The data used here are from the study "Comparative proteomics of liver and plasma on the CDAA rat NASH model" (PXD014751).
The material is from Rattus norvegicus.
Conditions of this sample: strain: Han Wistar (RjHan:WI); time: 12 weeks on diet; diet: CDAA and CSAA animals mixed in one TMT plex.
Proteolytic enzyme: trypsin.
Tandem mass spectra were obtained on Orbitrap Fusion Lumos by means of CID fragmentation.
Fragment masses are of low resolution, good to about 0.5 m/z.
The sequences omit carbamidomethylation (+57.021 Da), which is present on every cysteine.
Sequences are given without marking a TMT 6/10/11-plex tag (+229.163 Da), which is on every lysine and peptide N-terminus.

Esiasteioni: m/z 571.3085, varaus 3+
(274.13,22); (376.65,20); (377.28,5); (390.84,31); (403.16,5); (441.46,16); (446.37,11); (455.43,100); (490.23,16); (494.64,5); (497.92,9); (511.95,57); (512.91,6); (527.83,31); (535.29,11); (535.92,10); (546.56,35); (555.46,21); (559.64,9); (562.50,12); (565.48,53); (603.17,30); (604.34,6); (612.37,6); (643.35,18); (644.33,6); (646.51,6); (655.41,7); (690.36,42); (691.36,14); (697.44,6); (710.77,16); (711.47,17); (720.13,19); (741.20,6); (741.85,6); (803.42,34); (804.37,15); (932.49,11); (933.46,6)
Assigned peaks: {"y2 +VR": 274.13, "y3 +E": 403.16, "y4 +S": 490.23, "y5 +L": 603.17, "y6 +S": 690.36, "y7 +L": 803.42, "y8 +E": 932.49, "y9++ +H": 535.29, "b4": 643.35, "b5++ +H": 390.84, "b6++ +E": 455.43, "b7++ +L": 511.95, "b8++ +S": 555.46, "b10++ +LS": 655.41, "b11++ +E": 720.13, "b10-H2O++": 646.51, "b11-H2O++": 710.77, "b6-H2O++ or y12-H2O+++": 446.37, "precursor-H2O+++": 565.48, "y5 isotope": 604.34, "b4 isotope": 644.33, "y6 isotope": 691.36, "y7 isotope": 804.37, "y8 isotope": 933.46}
Proposed peptide: QLGDHELSLSEVR - very strong
Formula: C70[13C]4H123N20[15N]O25
Monoisotopic mass: 1710.9104 Da
Precursor mass error: -3.9 ppm
Explained intensity: 74%
Cleavages seen: 8 of 12
From protein: DnaJ homolog subfamily C member 3 (Dnajc3, Q9R0T3)
Protein positions: 234-246
Termini: one end was not made by the enzyme
Order not shown by the fragments: Q1-D4, V12-R13